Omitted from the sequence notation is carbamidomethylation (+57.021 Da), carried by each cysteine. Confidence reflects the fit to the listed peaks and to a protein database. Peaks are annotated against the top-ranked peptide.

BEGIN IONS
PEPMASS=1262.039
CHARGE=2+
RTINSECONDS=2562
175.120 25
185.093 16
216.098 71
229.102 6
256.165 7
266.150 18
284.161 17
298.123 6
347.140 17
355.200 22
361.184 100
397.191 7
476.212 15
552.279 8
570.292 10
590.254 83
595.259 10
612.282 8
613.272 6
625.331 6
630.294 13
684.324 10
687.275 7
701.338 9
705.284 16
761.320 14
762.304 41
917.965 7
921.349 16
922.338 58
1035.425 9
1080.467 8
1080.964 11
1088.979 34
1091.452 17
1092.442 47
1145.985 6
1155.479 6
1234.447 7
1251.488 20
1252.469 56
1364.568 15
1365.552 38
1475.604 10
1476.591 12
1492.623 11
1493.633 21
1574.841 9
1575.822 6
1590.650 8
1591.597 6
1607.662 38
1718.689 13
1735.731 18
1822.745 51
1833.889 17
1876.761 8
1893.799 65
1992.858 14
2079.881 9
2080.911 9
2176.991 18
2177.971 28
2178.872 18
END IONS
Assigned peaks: 175.12 y1+; 185.09 PS internal; 216.10 b2+; 229.10 MP internal; 266.15 PSV-H2O internal; 284.16 PSV internal; 347.14 b3+; 355.20 PSVA internal; 361.18 y3+; 476.21 y4+; 570.29 PSVASQ internal; 590.25 y5+; 612.28 b6-H2O+; 613.27 b6-NH3+; 630.29 b6+; 687.28 y6-H2O+; 701.34 b7+; 705.28 y6+; 762.30 y7+; 922.34 y8+; 1035.43 y9+; 1080.47 y20-NH3++; 1080.96 y20-NH3++ isotope; 1088.98 y20++; 1092.44 y10+; 1145.99 y21-NH3++; 1234.45 y11-H2O+; 1252.47 y11+; 1365.55 y12+; 1475.60 y13-H2O+; 1476.59 y13-NH3+; 1493.63 y13+; 1590.65 y14-NH3+; 1607.66 y14+; 1718.69 y15-NH3+; 1735.73 y15+; 1822.75 y16+; 1876.76 y17-NH3+; 1893.80 y17+; 1992.86 y18+; 2079.88 y19+
Best match: TNMPSVASQNQLCGLCGN[Deamidated]NDGER, probability 95%
Modified residues: deamidation on N18 | Explained intensity: 79% | Backbone bonds with an ion: 20 of 22

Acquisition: Proteolytic enzyme: trypsin. The technique used to fragment the peptides was HCD.